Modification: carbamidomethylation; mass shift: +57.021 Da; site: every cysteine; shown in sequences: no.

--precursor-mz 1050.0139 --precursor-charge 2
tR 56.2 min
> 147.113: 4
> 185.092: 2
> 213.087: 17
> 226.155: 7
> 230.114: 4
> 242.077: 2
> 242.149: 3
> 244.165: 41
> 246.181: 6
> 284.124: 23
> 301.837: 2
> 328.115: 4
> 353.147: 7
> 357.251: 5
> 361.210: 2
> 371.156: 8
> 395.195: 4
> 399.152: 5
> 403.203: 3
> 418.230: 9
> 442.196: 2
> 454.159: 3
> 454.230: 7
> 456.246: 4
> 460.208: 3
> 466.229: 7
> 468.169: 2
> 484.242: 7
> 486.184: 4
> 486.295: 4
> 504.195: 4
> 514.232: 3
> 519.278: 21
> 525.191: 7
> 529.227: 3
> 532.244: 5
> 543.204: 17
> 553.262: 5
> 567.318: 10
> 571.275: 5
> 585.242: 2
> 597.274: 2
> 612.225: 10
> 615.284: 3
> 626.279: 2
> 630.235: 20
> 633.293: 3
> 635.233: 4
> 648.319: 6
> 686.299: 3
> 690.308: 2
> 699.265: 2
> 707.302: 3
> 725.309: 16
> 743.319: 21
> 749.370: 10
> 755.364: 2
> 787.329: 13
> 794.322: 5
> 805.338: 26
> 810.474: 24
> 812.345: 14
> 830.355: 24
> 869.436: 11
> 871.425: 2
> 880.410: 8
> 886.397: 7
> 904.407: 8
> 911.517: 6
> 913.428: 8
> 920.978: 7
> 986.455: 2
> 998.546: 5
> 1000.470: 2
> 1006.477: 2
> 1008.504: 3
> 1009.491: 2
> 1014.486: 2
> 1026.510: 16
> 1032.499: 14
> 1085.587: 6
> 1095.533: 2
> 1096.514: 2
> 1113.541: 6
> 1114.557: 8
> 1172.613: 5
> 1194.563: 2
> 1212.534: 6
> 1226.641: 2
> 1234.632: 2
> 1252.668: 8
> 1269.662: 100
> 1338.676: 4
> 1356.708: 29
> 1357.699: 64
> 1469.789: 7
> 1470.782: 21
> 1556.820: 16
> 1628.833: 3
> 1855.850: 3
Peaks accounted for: y(12)+ at 1269.66 | y(2)+ at 244.17 | y(13)+ at 1356.71 | b(9)+ at 830.36 | y(7)+ at 810.47 | int PDA at 284.12 | b(8)+ at 743.32 | b(7)+ at 630.24 | b(6)+ at 543.20 | int DP at 213.09 | y(15)+ at 1556.82 | b(8)-H2O+ at 725.31 | b(9)-H2O+ at 812.35 | int PNLEI at 567.32 | b(7)-H2O+ at 612.23 | int PDAS at 371.16 | y(14)+ at 1469.79 | int PNLE at 454.23 | b(6)-H2O+ at 525.19 | int PDASL at 484.24 | y(2)-H2O+ at 226.16 | y(8)+ at 911.52 | y(10)+ at 1085.59 | y(9)+ at 998.55 | y(11)+ at 1172.61 | int DPDA at 399.15 | y(3)+ at 357.25 | int PDASLS at 571.28 | y(1)+ at 147.11 | y(4)+ at 486.30 | int DPD at 328.12 | y(13)-H2O+ at 1338.68 | b(19)+ at 1855.85 | b(5)-H2O+ at 454.16 | b(3)-H2O+ at 242.08 | int SP at 185.09
Putative peptide: GSDPDASLSPSSSTPNLEIPK
Confidence: very high, 99%
Alternative assignments: none
Chemical formula: C88H143N23O36
Theoretical neutral mass: 2098.0066 Da
Precursor error: +3.2 ppm
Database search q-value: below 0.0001
Taxon: Sordaria macrospora
Order taken from the database: G1-A6, P15-L17

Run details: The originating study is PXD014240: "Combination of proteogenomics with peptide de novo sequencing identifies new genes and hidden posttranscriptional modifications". Sample from Sordaria macrospora. Sample conditions: strain: R19027 (wild type); genotype: wild type; genome: PRJNA391581; material: mycelium; time: 7 days; medium: BMM liquid medium; method: trypsin digestion, pH 8. For digestion, trypsin was used.